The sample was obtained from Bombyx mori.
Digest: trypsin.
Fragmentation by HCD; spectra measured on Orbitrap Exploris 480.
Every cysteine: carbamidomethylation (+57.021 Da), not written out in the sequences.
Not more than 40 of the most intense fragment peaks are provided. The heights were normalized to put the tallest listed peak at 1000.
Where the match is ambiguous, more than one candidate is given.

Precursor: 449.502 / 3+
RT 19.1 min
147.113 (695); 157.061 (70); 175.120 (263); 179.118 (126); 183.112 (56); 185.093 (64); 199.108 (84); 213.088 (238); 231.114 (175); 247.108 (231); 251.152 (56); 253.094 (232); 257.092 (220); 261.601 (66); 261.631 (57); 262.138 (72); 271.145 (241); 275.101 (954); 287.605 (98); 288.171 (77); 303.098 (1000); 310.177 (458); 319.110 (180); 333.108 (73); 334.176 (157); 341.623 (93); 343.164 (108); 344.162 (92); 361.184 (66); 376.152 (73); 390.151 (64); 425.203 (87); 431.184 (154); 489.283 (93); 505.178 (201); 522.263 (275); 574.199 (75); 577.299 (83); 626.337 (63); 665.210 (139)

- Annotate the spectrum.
  147.113  y1 +K
310.177  y2 +Y
425.203  y3 +D
261.631  y4^2 +P
390.151  b3 +HHD
505.178  b4 +D
253.094  b4^2
665.210  b5 +C
333.108  b5^2
376.152  int(PDY)

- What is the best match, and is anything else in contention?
  HHDDCCPDYK
Posterior probability: 0.99

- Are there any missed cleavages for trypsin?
  Missed cleavages: none.